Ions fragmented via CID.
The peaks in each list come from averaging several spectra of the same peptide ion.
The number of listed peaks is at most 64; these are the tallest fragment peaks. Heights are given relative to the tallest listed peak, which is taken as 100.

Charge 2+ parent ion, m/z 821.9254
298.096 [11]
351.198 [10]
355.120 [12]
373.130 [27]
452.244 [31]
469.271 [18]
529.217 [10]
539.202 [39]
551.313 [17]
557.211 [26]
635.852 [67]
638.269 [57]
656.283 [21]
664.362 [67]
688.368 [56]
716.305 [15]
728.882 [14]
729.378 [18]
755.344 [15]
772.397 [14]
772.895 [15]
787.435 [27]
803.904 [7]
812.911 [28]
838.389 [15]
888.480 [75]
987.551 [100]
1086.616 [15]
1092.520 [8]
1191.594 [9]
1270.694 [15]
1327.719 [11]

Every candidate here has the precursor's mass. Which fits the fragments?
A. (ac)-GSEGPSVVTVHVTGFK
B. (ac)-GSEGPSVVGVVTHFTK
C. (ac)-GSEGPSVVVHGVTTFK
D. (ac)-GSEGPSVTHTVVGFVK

Which one? A, (ac)-GSEGPSVVTVHVTGFK. Matched b and y ions per candidate: 20 for A, 13 for B, 13 for C and 11 for D.

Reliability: almost certain, 99%
Marked peaks:
y3	351.198
y4	452.244
y5	551.313
y6	688.368
y7	787.435
y8	888.480
y9	987.551
y10	1086.616
y12	1270.694
y12^2	635.852
y13	1327.719
y13^2	664.362
y14^2	728.882
y15^2	772.397
b4	373.130
b6	557.211
b7	656.283
b8	755.344
b11	1092.520
b12	1191.594
b3-18	298.096
b4-18	355.120
b6-18	539.202
b7-18	638.269
b9-18	838.389
a6	529.217
p-18^2	812.911
y14^2 13C	729.378
y15^2 13C	772.895